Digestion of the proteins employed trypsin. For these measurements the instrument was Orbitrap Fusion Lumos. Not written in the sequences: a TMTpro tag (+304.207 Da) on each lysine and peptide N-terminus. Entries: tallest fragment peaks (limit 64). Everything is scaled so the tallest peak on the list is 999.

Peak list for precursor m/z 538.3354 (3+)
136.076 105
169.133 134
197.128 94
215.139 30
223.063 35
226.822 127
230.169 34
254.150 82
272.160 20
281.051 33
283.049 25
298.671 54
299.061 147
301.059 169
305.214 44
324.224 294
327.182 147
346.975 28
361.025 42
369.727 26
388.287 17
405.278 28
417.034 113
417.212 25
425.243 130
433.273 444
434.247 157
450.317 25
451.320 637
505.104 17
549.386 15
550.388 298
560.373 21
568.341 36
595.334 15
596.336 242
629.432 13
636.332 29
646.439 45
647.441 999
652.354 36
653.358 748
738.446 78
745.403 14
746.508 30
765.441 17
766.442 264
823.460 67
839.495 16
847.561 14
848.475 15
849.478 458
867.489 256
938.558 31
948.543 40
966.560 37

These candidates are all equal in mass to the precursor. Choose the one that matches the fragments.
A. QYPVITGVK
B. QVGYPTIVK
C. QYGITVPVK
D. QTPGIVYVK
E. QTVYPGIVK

C: QYGITVPVK. Matching the b and y ions to the spectrum gives 4 for A, 4 for B, 12 for C, 3 for D and 3 for E.

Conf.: very high, 99%
Assignments: y3 (647.44); b3 (653.36); y1 (451.32); b5-H2O (849.48); b1 (433.27); y2 (550.39); y3++ (324.22); b4 (766.44); b5 (867.49); b2 (596.34); int(VP-CO) (169.13); Y immonium (136.08); int(VP) (197.13); int(GIT-H2O) (254.15); a4 (738.45); tag ion (305.21); b6-H2O (948.54); b6 (966.56); a2 (568.34); a6 (938.56); y4 (746.51); int(IT) (215.14); b3-NH3 (636.33); a1 (405.28); int(GIT) (272.16); a5 (839.50); y5 (847.56); y3-H2O (629.43)